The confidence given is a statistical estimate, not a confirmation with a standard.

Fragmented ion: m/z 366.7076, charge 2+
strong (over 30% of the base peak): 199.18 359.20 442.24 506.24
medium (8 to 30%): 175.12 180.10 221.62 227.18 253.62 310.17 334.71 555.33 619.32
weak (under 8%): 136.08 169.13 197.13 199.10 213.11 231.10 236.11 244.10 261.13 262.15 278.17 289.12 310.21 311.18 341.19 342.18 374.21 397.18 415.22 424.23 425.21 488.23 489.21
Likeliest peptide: LLM(ox)PSR
Match probability: 0.99
Precursor error: +0.9 ppm
Intensity explained: 91%
Source protein: Metastasis-associated protein MTA1 (MTA1, Q13330)
Residues: 599-604
Species: Homo sapiens
Observed mass: 731.401 Da
Peak identities:
175.12	y1
199.18	a2
221.62	y4-64^2+
227.18	b2
253.62	y4^2+
261.13	internal LM(ox)
262.15	y2
278.17	y5-64^2+
310.17	y5^2+
310.21	b3-64
334.71	precursor-64^2+
341.19	y3-18
342.18	y3-17
359.20	y3
374.21	b3
442.24	y4-64
488.23	y4-18
489.21	y4-17
506.24	y4
555.33	y5-64
619.32	y5

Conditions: This sample is of Homo sapiens origin. Proteins were proteolysed with trypsin. MS/MS fragmentation: HCD.